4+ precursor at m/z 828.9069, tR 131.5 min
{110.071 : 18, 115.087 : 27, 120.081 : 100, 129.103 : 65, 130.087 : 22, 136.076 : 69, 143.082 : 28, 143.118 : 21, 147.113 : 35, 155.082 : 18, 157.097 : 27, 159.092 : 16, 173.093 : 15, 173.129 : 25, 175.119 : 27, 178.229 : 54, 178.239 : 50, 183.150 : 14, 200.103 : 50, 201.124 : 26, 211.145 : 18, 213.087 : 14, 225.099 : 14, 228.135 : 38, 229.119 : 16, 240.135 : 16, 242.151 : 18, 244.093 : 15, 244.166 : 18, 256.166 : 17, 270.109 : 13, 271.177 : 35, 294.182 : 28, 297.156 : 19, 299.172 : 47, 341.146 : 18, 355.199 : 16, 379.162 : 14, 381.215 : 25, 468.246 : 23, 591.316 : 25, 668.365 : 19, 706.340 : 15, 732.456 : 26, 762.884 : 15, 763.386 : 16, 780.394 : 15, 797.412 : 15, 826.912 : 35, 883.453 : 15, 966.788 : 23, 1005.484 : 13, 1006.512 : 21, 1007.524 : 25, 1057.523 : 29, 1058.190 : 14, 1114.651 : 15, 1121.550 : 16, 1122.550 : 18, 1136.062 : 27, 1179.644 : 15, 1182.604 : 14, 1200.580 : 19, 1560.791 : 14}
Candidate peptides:
* [Carbamyl]-VGVVQYSHEGTFEAIQLDDERIDSLSSFK (85%)
Mods: carbamylation on the N-terminus
Chemical formula: C145H222N38O51
Error: +1.2 ppm
Protein match: Collagen alpha-2(VI) chain (COL6A2, P12110)
Organism: Homo sapiens
Measured neutral mass: 3311.598 Da
Identified fragments: immonium H 110.071 | a1 115.087 | immonium F 120.081 | y1-H2O 129.103 | y1-NH3 130.087 | immonium Y 136.076 | b1 143.082 | y1 147.113 | int. GV 157.097 | int. SL-CO 173.129 | b2 200.103 | int. SL 201.124 | int. SH 225.099 | int. VQ 228.135 | int. LD 229.119 | int. IQ 242.151 | int. GVV 256.166 | a3 271.177 | y2 294.182 | b3 299.172 | int. QYS 379.162 | y3 381.215 | y4 468.246 | y10++ 591.316 | y6 668.365 | y12++ 706.340 | y13++ 762.884 | y13++ iso1 763.386 | y14++ 826.912 | y15++ 883.453 | y26+++ 1005.484 | y28+++ 1057.523 | y20++ 1136.062

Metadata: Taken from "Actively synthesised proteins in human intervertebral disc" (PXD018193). Species: Homo sapiens. Sample details: material: nucleus pulposus; clinical group: adolescent idiopathic scoliosis (young, non-degenerated); treatment: ex vivo explant culture with heavy arginine and lysine in hypoxia (1% oxygen); time: 7 days; medium: arginine- and lysine-free alpha-MEM with 10% dialysed FBS, Arg6 and Lys4. The digestion used trypsin. MS/MS on Orbitrap Fusion Lumos, fragmentation by HCD.